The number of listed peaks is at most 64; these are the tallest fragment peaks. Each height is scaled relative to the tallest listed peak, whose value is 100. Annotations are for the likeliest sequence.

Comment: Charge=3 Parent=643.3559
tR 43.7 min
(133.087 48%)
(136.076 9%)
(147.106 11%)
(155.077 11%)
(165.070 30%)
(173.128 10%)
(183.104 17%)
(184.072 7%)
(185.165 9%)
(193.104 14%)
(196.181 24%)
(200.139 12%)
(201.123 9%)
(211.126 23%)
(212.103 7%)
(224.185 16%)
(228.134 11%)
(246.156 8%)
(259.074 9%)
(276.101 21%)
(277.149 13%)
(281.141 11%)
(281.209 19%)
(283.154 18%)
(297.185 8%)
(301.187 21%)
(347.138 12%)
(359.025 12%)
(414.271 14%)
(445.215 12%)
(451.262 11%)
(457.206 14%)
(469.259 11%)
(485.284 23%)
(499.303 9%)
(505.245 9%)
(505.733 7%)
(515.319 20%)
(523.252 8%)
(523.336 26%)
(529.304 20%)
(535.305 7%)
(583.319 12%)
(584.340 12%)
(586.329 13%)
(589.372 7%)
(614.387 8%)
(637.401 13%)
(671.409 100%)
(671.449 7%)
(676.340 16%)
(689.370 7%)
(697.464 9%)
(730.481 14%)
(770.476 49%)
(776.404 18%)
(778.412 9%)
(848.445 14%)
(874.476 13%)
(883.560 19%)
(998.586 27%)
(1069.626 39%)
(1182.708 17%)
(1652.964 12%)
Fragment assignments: 301.187 y3 +GPK | 414.271 y4 +L | 515.319 y5 +T | 614.387 y6 +V | 671.409 y7 +G | 770.476 y8 +V | 883.560 y9 +L | 998.586 y10 +D | 1069.626 y11 +A | 1182.708 y12 +L | 1652.964 y17 | 276.101 b2 +M(ox)Q | 347.138 b3 +A | 523.252 b10(2+) | 212.103 b2-CH4SO | 259.074 b2-NH3 | 228.134 int. AGV
Likeliest peptide: M(ox)QAGVDKLADLVGVTLGPK
Confidence: 0.99
Could also be: none
Mods: oxidation on M1
Chemical formula: C84H146N22O27S
Calculated mass: 1927.0448 Da
Precursor mass error: +0.5 ppm
Matched intensity: 38%
Stretches of unproven order: M1-Q2, G4-K7, G17-K19

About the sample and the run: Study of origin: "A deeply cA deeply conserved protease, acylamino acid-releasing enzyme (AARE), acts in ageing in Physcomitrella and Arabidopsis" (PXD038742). Experimental condition: organism: Physcomitrella patens. Enzyme: trypsin. The mass spectrometer used for acquisition was Q Exactive.